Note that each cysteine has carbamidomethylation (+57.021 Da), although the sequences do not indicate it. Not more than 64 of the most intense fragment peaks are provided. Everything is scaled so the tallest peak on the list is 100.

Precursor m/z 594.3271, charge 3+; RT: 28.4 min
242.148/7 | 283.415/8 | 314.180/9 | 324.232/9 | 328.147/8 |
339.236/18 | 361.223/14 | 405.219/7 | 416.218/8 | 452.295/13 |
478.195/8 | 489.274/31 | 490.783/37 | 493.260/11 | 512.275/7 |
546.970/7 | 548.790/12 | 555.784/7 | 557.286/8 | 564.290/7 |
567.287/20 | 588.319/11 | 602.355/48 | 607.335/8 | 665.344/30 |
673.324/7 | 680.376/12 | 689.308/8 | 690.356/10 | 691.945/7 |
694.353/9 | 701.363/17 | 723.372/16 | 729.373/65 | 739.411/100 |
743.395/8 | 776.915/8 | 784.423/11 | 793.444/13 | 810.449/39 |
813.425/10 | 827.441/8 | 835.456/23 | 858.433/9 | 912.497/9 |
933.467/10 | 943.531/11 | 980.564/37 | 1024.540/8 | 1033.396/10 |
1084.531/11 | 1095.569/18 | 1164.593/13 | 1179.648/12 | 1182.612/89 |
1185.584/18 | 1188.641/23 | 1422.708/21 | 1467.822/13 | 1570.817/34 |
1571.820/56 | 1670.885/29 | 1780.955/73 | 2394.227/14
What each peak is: -
Shortlist: no confident match

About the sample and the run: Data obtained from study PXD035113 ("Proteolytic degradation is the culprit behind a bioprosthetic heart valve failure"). Sample organism: Homo sapiens. Digest: trypsin. Spectra were acquired on maXis.